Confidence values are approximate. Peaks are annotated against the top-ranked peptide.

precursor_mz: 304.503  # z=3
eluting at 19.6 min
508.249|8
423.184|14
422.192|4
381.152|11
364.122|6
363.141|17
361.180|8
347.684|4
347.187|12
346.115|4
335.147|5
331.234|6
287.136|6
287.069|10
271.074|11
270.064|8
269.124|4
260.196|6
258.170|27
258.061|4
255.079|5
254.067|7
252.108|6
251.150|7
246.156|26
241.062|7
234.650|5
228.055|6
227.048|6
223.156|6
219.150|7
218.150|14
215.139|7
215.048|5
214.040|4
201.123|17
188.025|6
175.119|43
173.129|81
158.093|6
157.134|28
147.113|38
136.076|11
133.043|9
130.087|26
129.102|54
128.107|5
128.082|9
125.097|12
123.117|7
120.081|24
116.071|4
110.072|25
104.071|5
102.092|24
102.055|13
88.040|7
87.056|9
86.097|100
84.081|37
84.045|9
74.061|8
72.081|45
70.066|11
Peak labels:
74.061	y1²⁺
84.045	imm(E-H2O)
84.081	imm(K-NH3)
86.097	imm(L/I)
87.056	imm(N)
102.055	imm(E)
110.072	imm(H)
129.102	y1-H2O
130.087	y1-NH3
147.113	y1
173.129	a2
201.123	b2
218.150	y2
234.650	y4²⁺
331.234	y3
347.187	y6-H2O²⁺
347.684	b6²⁺
363.141	int. ENH-H2O
381.152	int. ENH
Rank 1: SLENHIAK (0.98)
Modifications: none | Formula: C39H66N12O13 | Share of listed intensity explained: 50% | Cleavages seen: 5 of 7 | Stretches of unproven order: S1-L2, E3-N4

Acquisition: The study covers Caenorhabditis elegans and Homo sapiens. The digestion used trypsin. Recorded with HCD fragmentation (instrument: Q Exactive HF).